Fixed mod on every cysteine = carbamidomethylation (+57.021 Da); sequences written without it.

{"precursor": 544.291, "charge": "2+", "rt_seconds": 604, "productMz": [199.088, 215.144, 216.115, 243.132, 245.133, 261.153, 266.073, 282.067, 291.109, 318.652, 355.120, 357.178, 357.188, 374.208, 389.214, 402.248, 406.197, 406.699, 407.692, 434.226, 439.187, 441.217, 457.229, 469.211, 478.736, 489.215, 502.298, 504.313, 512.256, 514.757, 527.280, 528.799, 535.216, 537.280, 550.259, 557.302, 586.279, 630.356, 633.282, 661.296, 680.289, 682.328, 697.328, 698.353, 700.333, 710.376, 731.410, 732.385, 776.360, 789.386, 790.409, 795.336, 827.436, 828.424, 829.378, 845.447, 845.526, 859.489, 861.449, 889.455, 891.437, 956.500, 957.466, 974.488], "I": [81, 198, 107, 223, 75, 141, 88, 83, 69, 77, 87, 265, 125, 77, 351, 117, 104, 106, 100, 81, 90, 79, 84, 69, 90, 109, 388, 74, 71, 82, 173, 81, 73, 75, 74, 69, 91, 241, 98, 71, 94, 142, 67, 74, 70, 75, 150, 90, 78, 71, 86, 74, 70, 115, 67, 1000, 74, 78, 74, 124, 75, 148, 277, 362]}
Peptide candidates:
1) LENTQIQNK - high
Calculated mass: 1086.5669 Da; Matched intensity: 47%; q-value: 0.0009; From protein: NADH-quinone oxidoreductase subunit C (nuoC, A0A1M5H5C4); Taxon: Flavobacterium johnsoniae; Measured neutral mass: 1086.567 Da; Cleavage: one end was not made by the enzyme; Residues the ladder does not order: N8-K9
Peak annotations:
  261.153 y2
  389.214 y3
  502.298 y4
  630.356 y5
  731.410 y6
  845.447 y7
  974.488 y8
  243.132 b2
  357.178 b3
  586.279 b5
  827.436 b7
  828.424 y7-17
  957.466 y8-17
  478.736 y8-18^2
  682.328 b6-17

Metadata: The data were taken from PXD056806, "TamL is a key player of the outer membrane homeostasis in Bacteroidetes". The biological material was derived from Flavobacterium johnsoniae. Sample details: medium: CYE medium. Proteins were digested with trypsin. The peptides were measured on timsTOF Pro.